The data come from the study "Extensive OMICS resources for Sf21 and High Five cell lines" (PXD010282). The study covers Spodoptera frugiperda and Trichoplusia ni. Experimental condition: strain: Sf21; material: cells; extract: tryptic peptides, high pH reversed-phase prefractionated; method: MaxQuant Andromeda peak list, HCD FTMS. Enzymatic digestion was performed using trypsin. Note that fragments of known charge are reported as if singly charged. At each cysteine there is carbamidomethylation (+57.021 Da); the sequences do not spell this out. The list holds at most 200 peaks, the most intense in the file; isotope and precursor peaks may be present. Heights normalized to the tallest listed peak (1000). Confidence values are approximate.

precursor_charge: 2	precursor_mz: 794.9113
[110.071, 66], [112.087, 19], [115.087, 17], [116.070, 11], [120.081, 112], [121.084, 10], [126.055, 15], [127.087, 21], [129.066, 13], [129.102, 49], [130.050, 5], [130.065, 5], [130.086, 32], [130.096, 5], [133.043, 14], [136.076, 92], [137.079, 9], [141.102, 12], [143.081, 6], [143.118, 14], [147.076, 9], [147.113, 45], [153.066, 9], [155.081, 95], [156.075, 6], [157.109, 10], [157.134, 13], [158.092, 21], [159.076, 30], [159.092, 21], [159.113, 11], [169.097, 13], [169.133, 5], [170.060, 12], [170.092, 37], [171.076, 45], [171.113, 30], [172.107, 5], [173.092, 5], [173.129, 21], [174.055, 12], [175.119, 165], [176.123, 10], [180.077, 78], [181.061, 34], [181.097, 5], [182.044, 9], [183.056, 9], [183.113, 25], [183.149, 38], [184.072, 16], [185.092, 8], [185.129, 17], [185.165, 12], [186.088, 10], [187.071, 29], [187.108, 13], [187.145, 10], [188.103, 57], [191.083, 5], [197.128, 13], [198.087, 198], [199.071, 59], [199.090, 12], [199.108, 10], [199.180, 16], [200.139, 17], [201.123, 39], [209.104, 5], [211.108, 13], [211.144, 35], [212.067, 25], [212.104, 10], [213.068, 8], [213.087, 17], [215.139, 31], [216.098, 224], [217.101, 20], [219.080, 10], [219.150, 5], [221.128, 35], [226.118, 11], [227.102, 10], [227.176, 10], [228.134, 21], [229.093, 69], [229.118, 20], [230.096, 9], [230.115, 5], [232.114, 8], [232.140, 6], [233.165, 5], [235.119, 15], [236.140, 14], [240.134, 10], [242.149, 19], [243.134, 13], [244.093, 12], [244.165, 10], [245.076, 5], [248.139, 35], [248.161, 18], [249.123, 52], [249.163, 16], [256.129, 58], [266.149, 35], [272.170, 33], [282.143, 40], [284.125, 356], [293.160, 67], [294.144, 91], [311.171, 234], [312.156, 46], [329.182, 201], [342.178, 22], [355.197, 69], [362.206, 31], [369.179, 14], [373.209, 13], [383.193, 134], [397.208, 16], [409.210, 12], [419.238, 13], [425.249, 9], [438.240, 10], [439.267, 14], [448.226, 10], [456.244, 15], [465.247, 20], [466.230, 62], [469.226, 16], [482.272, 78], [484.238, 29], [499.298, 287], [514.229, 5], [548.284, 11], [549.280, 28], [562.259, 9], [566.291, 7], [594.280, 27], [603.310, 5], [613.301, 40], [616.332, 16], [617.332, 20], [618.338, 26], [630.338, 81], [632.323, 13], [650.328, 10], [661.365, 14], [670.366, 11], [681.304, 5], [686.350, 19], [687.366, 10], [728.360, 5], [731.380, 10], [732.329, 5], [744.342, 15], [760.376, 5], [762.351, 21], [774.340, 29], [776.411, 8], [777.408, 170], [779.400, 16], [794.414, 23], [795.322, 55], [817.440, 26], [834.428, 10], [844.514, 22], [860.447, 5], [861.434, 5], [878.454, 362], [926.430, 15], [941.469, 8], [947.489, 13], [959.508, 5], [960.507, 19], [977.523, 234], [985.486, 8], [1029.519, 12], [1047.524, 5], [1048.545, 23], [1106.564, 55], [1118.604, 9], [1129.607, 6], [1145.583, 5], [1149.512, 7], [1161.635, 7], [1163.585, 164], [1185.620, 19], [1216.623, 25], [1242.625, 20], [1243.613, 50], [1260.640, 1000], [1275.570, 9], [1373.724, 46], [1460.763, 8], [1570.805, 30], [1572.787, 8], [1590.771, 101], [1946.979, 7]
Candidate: QSLPGEVTFMPLNR [very high, 99%]
Mods: none
Molecular formula: C70H113N19O21S
Cleavages seen: 11 of 13
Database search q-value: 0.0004
Measured neutral mass: 1587.808 Da
Stretches of unproven order: P11-N13
Annotation:
1260.640: y_11
878.454: y_7
284.125: int. PGE
499.298: y_4
977.523: y_8
311.171: b_3-H2O
216.098: b_2
329.182: b_3
198.087: b_2-H2O
777.408: y_6
175.119: y_1
1163.585: y_10
383.193: int. PGEV
120.081: imm(F)
155.081: int. PG
630.338: y_5
482.272: y_4-NH3
355.197: int. SLPG
466.230: b_5-NH3
199.071: b_2-NH3
188.103: a_2
1106.564: y_9
249.123: int. TF
1243.613: y_11-NH3
312.156: b_3-NH3
1373.724: y_12
201.123: int. SL
183.149: int. LP-CO
221.128: int. TF-CO
211.144: int. LP
159.076: int. GE-CO
187.071: int. GE
484.238: int. PGEVT
183.113: int. SL-H2O
228.134: int. LN
127.087: int. PG-CO
158.092: y_1-NH3
173.129: int. SL-CO
229.118: int. EV
217.101: b_2 isotope
465.247: b_5-H2O
1242.625: y_11-H2O
112.087: imm(R-NH3)
200.139: int. LN-CO
397.208: int. LPGE
211.108: int. EV-H2O
409.210: b_4-NH3
199.090: b_2-H2O isotope
687.366: y_12++
176.123: y_1 isotope
121.084: imm(F) isotope
157.109: y_1-H2O
1460.763: y_13
941.469: b_9-H2O
861.434: y_7-NH3
760.376: y_6-NH3
959.508: y_8-H2O
860.447: y_7-H2O
1145.583: y_10-H2O